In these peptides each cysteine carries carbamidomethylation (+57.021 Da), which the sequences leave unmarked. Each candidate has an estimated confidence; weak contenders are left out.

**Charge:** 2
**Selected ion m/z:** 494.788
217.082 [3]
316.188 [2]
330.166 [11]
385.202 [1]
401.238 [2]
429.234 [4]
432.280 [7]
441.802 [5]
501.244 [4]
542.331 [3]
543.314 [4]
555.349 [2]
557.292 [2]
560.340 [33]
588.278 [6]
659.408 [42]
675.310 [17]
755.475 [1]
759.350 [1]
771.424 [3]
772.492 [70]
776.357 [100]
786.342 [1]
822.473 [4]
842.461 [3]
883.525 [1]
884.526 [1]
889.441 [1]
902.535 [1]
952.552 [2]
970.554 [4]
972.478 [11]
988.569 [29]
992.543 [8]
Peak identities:
217.082 b2
330.166 b3
401.238 a4
429.234 b4
432.280 y3
542.331 y4-H2O
543.314 y4-NH3
555.349 internal-LVQK[hydroxyisobutyryl]
557.292 b5
560.340 y4
659.408 y5
771.424 b6
772.492 y6
842.461 b7
883.525 y7-H2O
884.526 y7-H2O 13C
988.569 prec
Peptide: SELVQK[hydroxyisobutyryl]AK - probable
Formula: C43H77N11O15; Share of listed intensity explained: 56%; Bond coverage: 6 of 7; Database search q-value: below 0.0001; Measured neutral mass: 987.561 Da; Stretches of unproven order: S1-E2

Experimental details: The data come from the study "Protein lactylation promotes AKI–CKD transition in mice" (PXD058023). The biological material was derived from Mus musculus. Sample conditions: material: kidney. For digestion, trypsin was used. Source instrument: timsTOF Pro. Charge deconvolution was applied to those fragments whose charge was readable.